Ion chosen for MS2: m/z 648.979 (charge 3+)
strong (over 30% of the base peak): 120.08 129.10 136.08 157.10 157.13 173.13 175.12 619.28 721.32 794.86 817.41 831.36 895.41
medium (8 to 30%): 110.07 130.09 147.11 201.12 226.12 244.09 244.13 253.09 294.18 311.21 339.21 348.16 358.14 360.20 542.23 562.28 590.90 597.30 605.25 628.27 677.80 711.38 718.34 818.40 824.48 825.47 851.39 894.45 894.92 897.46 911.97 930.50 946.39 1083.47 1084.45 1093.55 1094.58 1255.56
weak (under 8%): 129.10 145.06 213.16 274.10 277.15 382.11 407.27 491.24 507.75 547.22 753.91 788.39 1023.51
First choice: GVSIFSVTAHDPDSGDNAR
P(correct): 99%
Modifications: none; Formula: C81H125N25O31; Calculated monoisotopic mass: 1943.8973 Da; Intensity explained: 61%; From protein: Protocadherin gamma-A5 (PCDHGA5, Q9Y5G8); Taxon: Homo sapiens
Peak identities: 110.07 Imm-H, 120.08 Imm-F, 129.10 a2, 145.06 int SG, 157.10 b2, 173.13 int SI-CO, 175.12 y1, 201.12 int SI, 226.12 b3-H2O, 244.13 b3, 253.09 int HD, 339.21 b4-H2O, 358.14 int GDNA, 360.20 y3, 542.23 y10^2+, 597.30 b12-H2O^2+, 619.28 y6, 628.27 y12^2+, 677.80 y13^2+, 721.32 y14^2+, 794.86 y15^2+, 831.36 y8, 851.39 y16^2+, 894.92 y17^2+, 895.41 y17^2+ iso1, 946.39 y9

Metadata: The sample was sourced from Homo sapiens. Peptides were produced with trypsin as the protease. Fragmented using HCD.